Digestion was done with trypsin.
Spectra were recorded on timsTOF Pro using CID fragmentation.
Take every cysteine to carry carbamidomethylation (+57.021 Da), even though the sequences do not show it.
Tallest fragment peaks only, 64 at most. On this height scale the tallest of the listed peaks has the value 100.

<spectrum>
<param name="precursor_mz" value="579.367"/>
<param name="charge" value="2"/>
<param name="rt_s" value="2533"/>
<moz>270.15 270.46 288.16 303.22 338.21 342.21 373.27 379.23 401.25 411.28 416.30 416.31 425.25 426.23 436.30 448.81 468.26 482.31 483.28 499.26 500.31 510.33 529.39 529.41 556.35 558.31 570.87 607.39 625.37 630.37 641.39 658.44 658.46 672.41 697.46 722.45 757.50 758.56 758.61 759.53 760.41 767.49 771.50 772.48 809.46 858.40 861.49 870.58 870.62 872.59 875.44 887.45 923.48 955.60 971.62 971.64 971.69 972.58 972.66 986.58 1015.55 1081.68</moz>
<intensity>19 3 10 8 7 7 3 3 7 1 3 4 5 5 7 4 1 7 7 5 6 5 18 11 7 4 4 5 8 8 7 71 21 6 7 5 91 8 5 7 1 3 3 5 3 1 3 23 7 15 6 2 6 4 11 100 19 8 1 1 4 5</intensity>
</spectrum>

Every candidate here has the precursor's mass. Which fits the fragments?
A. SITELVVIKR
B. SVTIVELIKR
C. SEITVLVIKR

SVTIVELIKR, choice B. Matched b and y ion counts: 1 for A, 8 for B and 1 for C.

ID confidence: 99%
Ions assigned: b_3-H2O = 270.15; b_3 = 288.16; y_2 = 303.22; y_3 = 416.30; b_5-H2O = 482.31; b_5 = 500.31; y_4 = 529.39; y_5-NH3 = 641.39; y_5 = 658.44; y_6 = 757.50; y_7 = 870.58; y_8 = 971.62